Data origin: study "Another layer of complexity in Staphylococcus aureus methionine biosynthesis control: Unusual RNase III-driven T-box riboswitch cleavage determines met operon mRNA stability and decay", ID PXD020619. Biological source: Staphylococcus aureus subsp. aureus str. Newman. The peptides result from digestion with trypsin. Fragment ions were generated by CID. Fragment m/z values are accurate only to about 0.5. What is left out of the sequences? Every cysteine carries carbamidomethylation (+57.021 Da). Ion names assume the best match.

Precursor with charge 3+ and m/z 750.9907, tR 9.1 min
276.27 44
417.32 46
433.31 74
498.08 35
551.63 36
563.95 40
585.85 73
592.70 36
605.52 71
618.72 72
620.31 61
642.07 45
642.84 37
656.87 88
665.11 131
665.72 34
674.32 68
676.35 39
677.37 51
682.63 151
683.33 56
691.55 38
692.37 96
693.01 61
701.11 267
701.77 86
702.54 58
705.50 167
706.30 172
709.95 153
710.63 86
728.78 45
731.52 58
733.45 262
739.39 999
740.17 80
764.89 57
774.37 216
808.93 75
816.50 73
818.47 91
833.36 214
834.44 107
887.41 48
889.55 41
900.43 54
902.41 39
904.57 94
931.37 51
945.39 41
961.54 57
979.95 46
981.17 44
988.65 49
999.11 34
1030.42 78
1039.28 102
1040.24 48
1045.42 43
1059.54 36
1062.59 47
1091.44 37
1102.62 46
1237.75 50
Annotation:
m/z 276.27: y2+ +TR
m/z 705.50: y6+
m/z 833.36: y7+ +Q
m/z 904.57: y8+ +A
m/z 1062.59: y10+ +GT
m/z 1102.62: b12+
m/z 709.95: b16++
m/z 1039.28: b22++
m/z 816.50: y7-NH3+
m/z 682.63: y21-H2O+++
m/z 701.11: b16-H2O++
m/z 834.44: y7+ iso1
Best match: STHGGSDTSANSSGTAQSNNNTR (confidence 90%)
PTMs: none
Theoretical neutral mass: 2249.9493 Da
Precursor mass error: +0.4 ppm
Backbone bonds with an ion: 7 of 22
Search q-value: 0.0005
Source protein: Penicillin binding protein 2 (pbpB, A0A0H3KCS5)
Protein positions: 690-712
Taxon: Staphylococcus aureus
Measured neutral mass: 2249.950 Da